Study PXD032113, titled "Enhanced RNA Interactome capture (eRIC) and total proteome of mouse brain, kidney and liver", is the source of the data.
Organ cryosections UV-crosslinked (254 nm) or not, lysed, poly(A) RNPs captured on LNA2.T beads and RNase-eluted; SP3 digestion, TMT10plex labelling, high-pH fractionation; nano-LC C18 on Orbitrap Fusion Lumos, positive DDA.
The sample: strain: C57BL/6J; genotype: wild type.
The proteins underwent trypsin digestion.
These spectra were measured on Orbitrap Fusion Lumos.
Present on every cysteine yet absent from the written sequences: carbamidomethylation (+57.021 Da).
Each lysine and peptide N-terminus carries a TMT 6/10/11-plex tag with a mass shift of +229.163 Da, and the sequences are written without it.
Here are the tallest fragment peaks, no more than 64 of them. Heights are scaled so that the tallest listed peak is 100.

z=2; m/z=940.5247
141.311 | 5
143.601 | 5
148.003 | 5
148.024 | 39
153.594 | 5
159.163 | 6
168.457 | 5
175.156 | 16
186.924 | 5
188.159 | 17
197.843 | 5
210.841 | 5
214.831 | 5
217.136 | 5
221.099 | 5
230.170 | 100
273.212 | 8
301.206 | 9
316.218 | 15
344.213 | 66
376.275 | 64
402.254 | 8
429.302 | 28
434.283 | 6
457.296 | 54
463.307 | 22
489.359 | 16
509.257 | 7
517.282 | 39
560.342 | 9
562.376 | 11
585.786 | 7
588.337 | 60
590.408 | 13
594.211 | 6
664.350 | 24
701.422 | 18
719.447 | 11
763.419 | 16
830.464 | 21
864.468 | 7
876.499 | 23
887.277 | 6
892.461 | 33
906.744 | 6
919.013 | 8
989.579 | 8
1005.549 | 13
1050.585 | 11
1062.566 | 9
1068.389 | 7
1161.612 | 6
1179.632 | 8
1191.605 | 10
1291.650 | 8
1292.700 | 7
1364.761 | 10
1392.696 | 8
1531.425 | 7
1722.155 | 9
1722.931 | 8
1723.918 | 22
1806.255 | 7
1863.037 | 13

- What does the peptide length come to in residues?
  12 residues.

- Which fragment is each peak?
  376.275 y1 +K
489.359 y2 +I
590.408 y3 +T
719.447 y4 +E
1050.585 y7 +TTE
1179.632 y8 +E
344.213 b1 +N
457.296 b2 +L
588.337 b3 +M
701.422 b4 +I
830.464 b5 +E
517.282 y7-NH3++
316.218 a1
429.302 a2
560.342 a3
230.170 cleaved tag

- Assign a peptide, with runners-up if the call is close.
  {"NLMIETTEETIK": "confident"}